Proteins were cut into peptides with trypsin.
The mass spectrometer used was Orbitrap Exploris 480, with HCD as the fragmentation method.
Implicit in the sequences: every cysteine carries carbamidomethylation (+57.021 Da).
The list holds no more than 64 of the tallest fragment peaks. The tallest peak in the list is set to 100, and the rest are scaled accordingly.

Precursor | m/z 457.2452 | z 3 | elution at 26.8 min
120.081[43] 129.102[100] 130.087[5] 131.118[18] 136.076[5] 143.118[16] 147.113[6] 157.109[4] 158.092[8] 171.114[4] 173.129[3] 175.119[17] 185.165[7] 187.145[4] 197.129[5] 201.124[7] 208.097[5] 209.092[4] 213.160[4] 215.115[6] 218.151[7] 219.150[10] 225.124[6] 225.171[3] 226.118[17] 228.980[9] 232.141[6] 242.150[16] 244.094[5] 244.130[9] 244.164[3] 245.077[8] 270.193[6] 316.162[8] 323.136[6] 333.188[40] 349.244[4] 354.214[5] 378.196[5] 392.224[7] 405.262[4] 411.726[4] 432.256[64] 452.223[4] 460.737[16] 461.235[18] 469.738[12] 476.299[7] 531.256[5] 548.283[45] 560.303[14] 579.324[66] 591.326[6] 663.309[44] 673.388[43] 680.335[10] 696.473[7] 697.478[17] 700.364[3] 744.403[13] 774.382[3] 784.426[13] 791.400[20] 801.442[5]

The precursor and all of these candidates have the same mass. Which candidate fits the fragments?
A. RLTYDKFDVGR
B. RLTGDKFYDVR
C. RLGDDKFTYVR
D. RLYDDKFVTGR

Answer: D, RLYDDKFVTGR.

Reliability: 90%
Close rivals: RIYDDKFVTGR (confidence 10%)
Annotated peaks under the best match: 175.119 (y1), 232.141 (y2), 333.188 (y3), 432.256 (y4), 579.324 (y5), 354.214 (y6++), 411.726 (y7++), 270.193 (b2), 548.283 (b4), 663.309 (b5), 791.400 (b6), 469.738 (b7++), 157.109 (y1-H2O), 158.092 (y1-NH3), 215.115 (y2-NH3), 316.162 (y3-NH3), 531.256 (b4-NH3), 774.382 (b6-NH3), 460.737 (b7-H2O++), 405.262 (a3), 173.129 (internal VT-CO), 201.124 (internal VT), 244.130 (internal DK), 120.081 (imm F), 136.076 (imm Y), 461.235 (b7-H2O++ 13C)